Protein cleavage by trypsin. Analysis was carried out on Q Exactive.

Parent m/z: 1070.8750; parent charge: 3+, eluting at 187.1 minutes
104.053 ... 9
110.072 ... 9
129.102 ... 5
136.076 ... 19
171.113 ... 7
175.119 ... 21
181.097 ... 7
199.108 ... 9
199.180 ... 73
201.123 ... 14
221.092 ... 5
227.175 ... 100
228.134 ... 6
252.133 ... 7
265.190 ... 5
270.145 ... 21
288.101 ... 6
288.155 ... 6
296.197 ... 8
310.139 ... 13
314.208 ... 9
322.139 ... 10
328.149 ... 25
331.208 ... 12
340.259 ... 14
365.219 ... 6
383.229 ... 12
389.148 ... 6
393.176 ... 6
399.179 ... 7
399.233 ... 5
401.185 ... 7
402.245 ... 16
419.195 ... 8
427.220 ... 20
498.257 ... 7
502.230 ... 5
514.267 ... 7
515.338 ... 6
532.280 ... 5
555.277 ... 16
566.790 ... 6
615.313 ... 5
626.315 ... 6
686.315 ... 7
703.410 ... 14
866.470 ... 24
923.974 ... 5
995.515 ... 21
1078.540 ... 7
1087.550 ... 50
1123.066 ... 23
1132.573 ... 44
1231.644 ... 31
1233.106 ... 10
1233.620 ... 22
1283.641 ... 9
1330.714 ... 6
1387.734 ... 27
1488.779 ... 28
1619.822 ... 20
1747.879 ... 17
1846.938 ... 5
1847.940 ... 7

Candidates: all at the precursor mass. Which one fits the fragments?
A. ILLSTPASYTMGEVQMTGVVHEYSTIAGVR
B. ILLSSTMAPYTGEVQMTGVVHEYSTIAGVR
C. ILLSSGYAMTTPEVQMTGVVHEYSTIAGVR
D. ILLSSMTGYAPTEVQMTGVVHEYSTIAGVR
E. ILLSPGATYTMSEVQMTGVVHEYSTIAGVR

D; ILLSSMTGYAPTEVQMTGVVHEYSTIAGVR. Count of matched b and y ions: 20 for A, 21 for B, 21 for C, 23 for D and 20 for E.

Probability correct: 99%
Assignments: 175.119 y1, 331.208 y3, 402.245 y4, 703.410 y7, 866.470 y8, 995.515 y9, 498.257 y9++, 1132.573 y10, 566.790 y10++, 1231.644 y11, 1330.714 y12, 1387.734 y13, 1488.779 y14, 1619.822 y15, 1747.879 y16, 1846.938 y17, 923.974 y17++, 1087.550 y20++, 1123.066 y21++, 1233.106 y23++, 1283.641 y24++, 227.175 b2, 340.259 b3, 1078.540 y20-H2O++, 199.180 a2, 171.113 internal-PT-CO, 181.097 internal-PT-H2O, 199.108 internal-PT, 201.123 internal-LS, 221.092 internal-GY, 228.134 internal-VQ, 252.133 internal-APT-H2O, 270.145 internal-APT, 288.155 internal-LSS, 296.197 internal-LLS-H2O, 310.139 internal-PTE-H2O, 314.208 internal-LLS, 322.139 internal-TGY, 328.149 internal-PTE, 393.176 internal-TGYA, 419.195 internal-LSSM, 427.220 internal-PTEV, 555.277 internal-PTEVQ, 686.315 internal-PTEVQM, 104.053 immonium M, 110.072 immonium H, 136.076 immonium Y, 1847.940 y17 M+1